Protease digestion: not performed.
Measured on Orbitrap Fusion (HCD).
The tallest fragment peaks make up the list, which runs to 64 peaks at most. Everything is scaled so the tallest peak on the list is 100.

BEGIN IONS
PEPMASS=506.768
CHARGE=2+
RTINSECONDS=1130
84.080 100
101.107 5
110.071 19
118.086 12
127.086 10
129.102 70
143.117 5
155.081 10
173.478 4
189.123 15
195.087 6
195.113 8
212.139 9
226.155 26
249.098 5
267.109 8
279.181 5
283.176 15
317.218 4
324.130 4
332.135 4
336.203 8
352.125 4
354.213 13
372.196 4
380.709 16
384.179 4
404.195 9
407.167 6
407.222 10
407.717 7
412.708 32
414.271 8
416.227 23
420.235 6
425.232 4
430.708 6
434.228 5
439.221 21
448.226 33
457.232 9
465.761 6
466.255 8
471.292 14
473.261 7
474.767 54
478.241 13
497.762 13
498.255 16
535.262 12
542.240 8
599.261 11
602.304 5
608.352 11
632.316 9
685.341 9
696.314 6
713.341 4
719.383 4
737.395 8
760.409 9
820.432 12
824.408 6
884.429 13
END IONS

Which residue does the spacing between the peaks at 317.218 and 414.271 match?
The spacing comes out at 97.053. That corresponds to proline (P), residue mass 97.053.

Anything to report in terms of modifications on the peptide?
Yes (oxidation on M2).

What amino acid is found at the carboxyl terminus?
That is valine (V).

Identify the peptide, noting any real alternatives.
1. KM[Oxidation]EHGPKAV - 99%

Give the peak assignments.
ion	m/z
y1	118.09
y2	189.12
y3	317.22
y4	414.27
y5	471.29
y6	608.35
y7	737.40
y8	884.43
b4	542.24
b5	599.26
b6	696.31
b7	824.41
b7^2+	412.71
b8^2+	448.23
y7-H2O	719.38
y8-CH4SO	820.43
b2-CH4SO	212.14
b4-CH4SO	478.24
b5-CH4SO	535.26
b6-CH4SO	632.32
b7-CH4SO	760.41
b7-NH3^2+	404.20
b8-H2O^2+	439.22
a1	101.11
p-CH4SO^2+	474.77
p-H2O^2+	497.76
p-NH3^2+	498.26
internal GPK	283.18
internal EHG	324.13
internal GPKA	354.21
internal HGPK	420.24
immonium K-NH3	84.08
immonium H	110.07